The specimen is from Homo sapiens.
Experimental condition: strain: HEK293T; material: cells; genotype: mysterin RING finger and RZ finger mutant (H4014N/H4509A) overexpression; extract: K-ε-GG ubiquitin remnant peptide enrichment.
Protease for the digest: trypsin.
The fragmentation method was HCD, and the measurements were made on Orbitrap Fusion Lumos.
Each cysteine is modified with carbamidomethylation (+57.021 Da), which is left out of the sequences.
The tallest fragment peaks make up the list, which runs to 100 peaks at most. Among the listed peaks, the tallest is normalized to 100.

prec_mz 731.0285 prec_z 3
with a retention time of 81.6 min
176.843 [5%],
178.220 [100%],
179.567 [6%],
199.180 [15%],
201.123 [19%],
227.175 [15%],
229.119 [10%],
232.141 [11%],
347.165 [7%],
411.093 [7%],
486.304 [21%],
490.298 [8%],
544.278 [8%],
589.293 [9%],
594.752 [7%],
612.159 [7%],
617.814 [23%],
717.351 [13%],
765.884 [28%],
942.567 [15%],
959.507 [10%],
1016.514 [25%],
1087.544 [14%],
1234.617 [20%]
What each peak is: 201.123 is a2 | 229.119 is b2 | 490.298 is y4 | 717.351 is y11^2 | 765.884 is y12^2 | 942.567 is y7
ID: DLAFVDPDDCTPLK(gg)TITR
Confidence: 0.90
Mods: a diglycine remnant of ubiquitin on K14 | Formula: C94H151N25O33S | Calculated monoisotopic mass: 2190.0627 Da | Precursor mass error: +0.5 ppm | Species: Homo sapiens | Measured neutral mass: 2190.064 Da